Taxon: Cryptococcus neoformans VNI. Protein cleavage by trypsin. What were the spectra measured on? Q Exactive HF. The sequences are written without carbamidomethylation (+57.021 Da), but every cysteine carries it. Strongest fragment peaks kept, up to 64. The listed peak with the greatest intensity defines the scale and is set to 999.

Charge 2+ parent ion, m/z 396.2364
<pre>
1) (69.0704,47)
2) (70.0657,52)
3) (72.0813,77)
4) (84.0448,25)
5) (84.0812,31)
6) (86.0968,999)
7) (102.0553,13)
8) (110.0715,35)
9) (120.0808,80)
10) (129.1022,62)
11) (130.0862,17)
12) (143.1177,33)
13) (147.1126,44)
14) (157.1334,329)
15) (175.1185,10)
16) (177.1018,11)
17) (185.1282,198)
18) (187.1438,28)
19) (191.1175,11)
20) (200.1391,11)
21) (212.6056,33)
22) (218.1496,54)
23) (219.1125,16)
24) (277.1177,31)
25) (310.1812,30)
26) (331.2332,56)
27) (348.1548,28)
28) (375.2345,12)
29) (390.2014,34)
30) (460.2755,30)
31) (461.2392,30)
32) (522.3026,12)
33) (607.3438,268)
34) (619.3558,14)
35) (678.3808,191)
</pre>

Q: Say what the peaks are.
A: 147.1126 y1, 218.1496 y2, 331.2332 y3, 460.2755 y4, 607.3438 y5, 678.3808 y6, 185.1282 b2, 461.2392 b4, 129.1022 y1-H2O, 130.0862 y1-NH3, 200.1391 y2-H2O, 157.1334 a2, 191.1175 internal AF-CO, 219.1125 internal AF, 277.1177 internal FE, 348.1548 internal AFE, 390.2014 internal FEL, 84.0448 E-H2O immonium, 84.0812 K-NH3 immonium, 86.0968 L/I immonium, 102.0553 E immonium, 120.0808 F immonium

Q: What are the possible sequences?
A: {"IAFELAK": "high, 99%"}

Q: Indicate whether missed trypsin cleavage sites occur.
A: Zero.